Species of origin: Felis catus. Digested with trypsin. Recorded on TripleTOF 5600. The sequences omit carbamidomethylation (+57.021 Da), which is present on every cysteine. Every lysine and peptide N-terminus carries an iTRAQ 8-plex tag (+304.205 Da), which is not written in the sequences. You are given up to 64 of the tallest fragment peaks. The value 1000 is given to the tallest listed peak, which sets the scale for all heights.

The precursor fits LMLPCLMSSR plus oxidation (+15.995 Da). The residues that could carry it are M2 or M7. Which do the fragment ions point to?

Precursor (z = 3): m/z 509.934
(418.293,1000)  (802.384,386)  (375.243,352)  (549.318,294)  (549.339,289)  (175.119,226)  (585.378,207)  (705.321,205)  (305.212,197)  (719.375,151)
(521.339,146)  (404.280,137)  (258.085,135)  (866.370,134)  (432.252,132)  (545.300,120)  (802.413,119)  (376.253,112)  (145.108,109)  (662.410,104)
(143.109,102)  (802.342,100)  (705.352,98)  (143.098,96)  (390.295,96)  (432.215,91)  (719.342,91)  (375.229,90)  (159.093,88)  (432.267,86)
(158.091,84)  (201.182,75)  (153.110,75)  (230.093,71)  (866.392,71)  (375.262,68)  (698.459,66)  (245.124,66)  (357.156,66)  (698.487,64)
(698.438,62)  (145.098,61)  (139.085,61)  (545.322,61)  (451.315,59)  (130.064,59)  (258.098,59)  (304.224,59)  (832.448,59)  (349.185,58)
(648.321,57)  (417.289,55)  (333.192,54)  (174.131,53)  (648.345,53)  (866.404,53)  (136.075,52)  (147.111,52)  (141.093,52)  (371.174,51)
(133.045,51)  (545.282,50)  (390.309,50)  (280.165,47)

The modification is assigned to M7: LMLPCLM(+15.99)SSR. Checked against b2+ at 549.339, b3+ at 662.410 and y7+ at 866.392: M7 fits, no fit for M2.

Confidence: 99%
What each peak is:
175.12 → y1+
349.19 → y3+
866.39 → y7+
418.29 → b1+
549.34 → b2+
662.41 → b3+
158.09 → y1-NH3+
245.12 → y2-NH3+
802.38 → y7-CH4SO+
390.30 → a1+
521.34 → a2+
371.17 → LPC internal
133.05 → immonium C(cam)
305.21 → whole tag